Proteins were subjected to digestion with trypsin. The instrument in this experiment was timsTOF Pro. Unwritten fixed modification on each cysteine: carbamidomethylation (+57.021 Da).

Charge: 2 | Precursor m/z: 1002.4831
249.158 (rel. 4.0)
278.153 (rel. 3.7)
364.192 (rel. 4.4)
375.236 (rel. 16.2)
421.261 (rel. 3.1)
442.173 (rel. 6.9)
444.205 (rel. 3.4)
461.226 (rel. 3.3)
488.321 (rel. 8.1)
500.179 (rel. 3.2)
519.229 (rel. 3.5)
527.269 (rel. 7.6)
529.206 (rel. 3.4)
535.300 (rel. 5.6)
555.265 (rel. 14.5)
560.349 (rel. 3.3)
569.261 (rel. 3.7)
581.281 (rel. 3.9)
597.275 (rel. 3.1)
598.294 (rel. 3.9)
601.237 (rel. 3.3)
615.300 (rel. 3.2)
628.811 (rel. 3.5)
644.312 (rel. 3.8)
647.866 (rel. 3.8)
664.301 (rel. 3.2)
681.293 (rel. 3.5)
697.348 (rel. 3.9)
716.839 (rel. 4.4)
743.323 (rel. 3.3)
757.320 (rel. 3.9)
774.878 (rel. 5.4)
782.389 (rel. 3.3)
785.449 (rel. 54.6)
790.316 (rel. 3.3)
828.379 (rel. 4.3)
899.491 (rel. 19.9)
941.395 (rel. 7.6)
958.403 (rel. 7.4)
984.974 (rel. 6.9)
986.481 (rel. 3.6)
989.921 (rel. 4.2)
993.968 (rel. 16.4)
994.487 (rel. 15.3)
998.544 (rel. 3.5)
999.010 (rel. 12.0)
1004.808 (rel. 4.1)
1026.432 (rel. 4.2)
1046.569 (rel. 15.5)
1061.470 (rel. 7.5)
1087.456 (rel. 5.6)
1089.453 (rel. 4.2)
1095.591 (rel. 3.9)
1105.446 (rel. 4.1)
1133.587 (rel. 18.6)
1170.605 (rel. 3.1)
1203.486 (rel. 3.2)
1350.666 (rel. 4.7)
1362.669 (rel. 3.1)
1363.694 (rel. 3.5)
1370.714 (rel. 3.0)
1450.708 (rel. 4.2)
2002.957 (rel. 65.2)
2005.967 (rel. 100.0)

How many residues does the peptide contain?
17 residues in total.

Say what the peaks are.
375.24 = y3, 488.32 = y4, 785.45 = y7, 899.49 = y8, 1046.57 = y9, 1133.59 = y10, 1362.67 = y12, 442.17 = b3, 555.27 = b4, 757.32 = b6, 958.40 = b8, 1105.45 = b9, 716.84 = y13-17^2, 1087.46 = b9-18, 527.27 = a4, 993.97 = p-17^2

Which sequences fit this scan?
MFYISDNSFNPEAITVR
Confidence in the match: firm, 99%

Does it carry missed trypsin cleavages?
None.

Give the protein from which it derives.
RagB/SusD family nutrient uptake outer membrane protein (BKM63_19800, A0A1J7C3C4), residues 293 to 309.

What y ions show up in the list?
y3, y4, y7, y8, y9, y10 and y12.

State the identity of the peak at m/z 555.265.
For m/z 555.265, the assignment is b4: the first 4 residues (MFYI), charge 1+.